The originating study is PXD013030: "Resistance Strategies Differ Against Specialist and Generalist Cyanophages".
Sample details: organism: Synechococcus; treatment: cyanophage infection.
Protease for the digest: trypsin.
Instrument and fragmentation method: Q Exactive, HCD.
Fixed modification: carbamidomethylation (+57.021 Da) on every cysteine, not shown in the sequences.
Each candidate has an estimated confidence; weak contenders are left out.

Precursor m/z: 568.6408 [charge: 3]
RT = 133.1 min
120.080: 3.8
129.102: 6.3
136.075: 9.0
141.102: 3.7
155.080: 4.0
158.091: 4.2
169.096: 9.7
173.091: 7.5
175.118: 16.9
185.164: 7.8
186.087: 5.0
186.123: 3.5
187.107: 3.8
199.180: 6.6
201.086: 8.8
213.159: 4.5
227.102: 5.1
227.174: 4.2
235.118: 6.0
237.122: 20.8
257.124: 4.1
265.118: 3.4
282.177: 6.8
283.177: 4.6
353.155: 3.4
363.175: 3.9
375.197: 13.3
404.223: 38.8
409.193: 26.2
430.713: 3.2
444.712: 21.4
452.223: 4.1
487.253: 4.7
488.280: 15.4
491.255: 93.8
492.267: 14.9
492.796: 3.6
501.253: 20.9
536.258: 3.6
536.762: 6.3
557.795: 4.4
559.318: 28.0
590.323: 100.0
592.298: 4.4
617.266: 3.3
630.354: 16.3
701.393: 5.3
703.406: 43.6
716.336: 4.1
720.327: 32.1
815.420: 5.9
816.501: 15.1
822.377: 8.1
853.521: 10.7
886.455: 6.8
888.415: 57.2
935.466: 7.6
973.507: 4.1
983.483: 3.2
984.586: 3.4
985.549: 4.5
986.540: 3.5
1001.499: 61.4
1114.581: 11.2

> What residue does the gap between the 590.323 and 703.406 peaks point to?
Taking the difference yields 113.083, in agreement with leucine or isoleucine (L/I), residue mass 113.084.

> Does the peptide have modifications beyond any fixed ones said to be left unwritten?
No, none to report.

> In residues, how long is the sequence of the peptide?
Residue count: 16.

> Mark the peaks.
175.118: y1 +R, 404.223: y4 +GAT, 491.255: y5 +S, 590.323: y6 +V, 703.406: y7 +I, 984.586: y10 +PAL, 492.796: y10++, 235.118: b2 +PH, 363.175: b3 +Q, 720.327: b6 +EVE, 409.193: b7++ +P, 888.415: b8 +A, 444.712: b8++, 1001.499: b9 +L, 501.253: b9++, 1114.581: b10 +I, 557.795: b10++, 158.091: y1-NH3, 983.483: b9-H2O, 973.507: a9, 141.102: internal PA-CO, 155.080: internal AT-H2O, 169.096: internal PA, 173.091: internal AT, 185.164: internal IV-CO, 187.107: internal VS, 199.180: internal LI-CO, 213.159: internal IV, 227.102: internal EP, 227.174: internal LI, 282.177: internal PAL

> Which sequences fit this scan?
  PHQEVEPALIVSGATR [0.99]

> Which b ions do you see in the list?
b2, b3, b6, b7, b8, b9 and b10.

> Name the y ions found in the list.
y1, y4, y5, y6, y7 and y10.